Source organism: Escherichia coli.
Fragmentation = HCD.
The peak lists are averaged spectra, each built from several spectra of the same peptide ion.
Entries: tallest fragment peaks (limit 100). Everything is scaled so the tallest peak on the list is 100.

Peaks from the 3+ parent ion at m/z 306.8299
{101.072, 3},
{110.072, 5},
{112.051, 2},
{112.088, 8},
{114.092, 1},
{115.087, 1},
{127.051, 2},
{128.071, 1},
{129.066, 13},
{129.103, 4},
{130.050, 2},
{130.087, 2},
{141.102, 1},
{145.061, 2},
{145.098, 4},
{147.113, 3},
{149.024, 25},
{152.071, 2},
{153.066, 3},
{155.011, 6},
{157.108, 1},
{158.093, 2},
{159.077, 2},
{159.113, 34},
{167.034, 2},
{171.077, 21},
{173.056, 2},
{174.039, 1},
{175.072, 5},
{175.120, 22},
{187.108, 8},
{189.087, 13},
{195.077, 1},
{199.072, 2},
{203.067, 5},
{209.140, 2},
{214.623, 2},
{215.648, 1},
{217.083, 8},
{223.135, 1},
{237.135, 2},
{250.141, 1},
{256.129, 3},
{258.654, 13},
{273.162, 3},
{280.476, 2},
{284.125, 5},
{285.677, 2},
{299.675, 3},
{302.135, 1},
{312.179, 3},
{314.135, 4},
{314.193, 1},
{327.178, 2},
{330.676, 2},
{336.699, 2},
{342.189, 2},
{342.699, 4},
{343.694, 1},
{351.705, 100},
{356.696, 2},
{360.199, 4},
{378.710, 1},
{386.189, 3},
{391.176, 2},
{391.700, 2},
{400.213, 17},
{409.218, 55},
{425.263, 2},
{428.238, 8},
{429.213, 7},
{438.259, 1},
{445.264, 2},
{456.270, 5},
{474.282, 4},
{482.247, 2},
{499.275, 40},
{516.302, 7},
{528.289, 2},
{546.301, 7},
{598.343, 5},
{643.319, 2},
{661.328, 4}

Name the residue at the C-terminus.
Arginine, i.e. R.

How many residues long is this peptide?
Number of residues: 8.

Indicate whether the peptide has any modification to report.
The answer is no.

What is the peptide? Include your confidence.
TDSVANRR
Reliability: very high, 98%
Alternative assignments: n/a

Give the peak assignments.
immonium R-17 112.09, y1-18 157.11, y1-17 158.09, internal SV-28 159.11, internal DS-28 175.07, y1 175.12, internal SV 187.11, a2 189.09, b2-18 199.07, internal DS 203.07, y3-17^2+ 214.62, b2 217.08, y3^2+ 223.14, y4-17^2+ 250.14, y4^2+ 258.65, internal DSV-18 284.13, y5-17^2+ 299.68, internal DSV 302.14, y2-17 314.19, internal ANR 342.19, y6-18^2+ 342.70, y6^2+ 351.71, y7-18^2+ 400.21, y7^2+ 409.22, y3-17 428.24, y3 445.26, y4-17 499.28, y4 516.30, y5-17 598.34

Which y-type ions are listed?
y1, y3, y4, y6 and y7.

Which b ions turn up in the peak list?
b2.